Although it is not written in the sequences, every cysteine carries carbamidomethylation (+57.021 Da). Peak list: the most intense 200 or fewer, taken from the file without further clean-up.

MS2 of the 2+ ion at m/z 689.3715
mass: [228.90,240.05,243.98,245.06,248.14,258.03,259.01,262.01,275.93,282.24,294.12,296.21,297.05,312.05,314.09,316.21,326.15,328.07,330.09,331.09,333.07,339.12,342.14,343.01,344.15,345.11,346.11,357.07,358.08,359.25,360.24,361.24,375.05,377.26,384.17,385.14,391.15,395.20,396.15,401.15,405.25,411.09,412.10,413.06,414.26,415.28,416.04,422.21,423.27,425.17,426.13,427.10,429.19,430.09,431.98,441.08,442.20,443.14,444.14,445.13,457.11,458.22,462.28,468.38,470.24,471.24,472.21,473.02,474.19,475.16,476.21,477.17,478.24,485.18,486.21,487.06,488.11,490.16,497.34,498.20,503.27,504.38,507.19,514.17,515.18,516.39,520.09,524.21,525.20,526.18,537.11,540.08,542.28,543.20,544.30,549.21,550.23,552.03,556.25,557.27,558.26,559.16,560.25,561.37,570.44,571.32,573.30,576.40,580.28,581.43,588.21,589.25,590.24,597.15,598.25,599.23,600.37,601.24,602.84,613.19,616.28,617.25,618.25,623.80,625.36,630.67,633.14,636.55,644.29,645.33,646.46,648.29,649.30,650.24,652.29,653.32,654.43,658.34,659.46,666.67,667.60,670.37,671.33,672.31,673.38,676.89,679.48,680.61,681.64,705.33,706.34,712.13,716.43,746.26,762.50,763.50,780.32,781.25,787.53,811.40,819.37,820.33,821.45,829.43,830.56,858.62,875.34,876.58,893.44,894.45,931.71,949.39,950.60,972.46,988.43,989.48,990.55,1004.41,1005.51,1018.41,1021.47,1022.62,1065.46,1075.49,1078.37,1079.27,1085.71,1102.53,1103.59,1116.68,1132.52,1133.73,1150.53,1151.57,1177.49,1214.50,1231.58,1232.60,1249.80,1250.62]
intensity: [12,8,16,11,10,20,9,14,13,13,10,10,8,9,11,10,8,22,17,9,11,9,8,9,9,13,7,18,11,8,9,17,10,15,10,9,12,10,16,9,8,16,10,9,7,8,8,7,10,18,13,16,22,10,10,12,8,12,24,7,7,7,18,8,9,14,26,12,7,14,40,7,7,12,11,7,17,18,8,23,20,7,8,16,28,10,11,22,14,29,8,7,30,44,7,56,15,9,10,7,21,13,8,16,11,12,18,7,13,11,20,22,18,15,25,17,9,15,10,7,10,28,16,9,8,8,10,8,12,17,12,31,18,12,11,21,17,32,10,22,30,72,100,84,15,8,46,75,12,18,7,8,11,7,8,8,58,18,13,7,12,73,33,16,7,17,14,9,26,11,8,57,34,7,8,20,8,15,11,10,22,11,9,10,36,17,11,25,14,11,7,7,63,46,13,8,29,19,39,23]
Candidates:
1) KVEQIYNNIEK (prob. 0.99)
Calculated mass: 1376.7300 Da
Matched intensity: 19%
Bond coverage: 10 of 10
Taxon: Thermaerobacillus caldiproteolyticus
Precursor neutral mass: 1376.728 Da
Residues the ladder does not order: none
Peaks accounted for: 680.61 = prec-H2O^2; 1150.53 = y9; 780.32 = y6; 1151.57 = y9 iso1; 1249.80 = y10; 1231.58 = b10; 617.25 = y5; 893.44 = y7; 1102.53 = b9; 598.25 = b5; 1250.62 = y10 iso1; 1021.47 = y8; 989.48 = b8; 503.27 = y4; 781.25 = y6 iso1; 1103.59 = b9 iso1; 580.28 = b5-H2O; 485.18 = b4; 1022.62 = y8 iso1; 894.45 = y7 iso1; 339.12 = b3-H2O; 1214.50 = b10-NH3; 990.55 = b8 iso1; 1132.52 = y9-H2O; 972.46 = b8-NH3; 504.38 = y4 iso1

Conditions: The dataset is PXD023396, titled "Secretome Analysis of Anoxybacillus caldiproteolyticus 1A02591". This one is from Thermaerobacillus caldiproteolyticus. Sample details: strain: 1A02591; material: culture supernatant (secretome); medium: casein medium (0.3% casein, 0.2% yeast extract, artificial seawater, pH 7.5); time: 12 h growth at 55°C; extract: TCA/acetone precipitated proteins, trypsin digest; genome: JAEILW000000000. Digestion was done with trypsin. Setup: LTQ Orbitrap Elite, CID. MS2 resolution: low (0.5 m/z tolerance).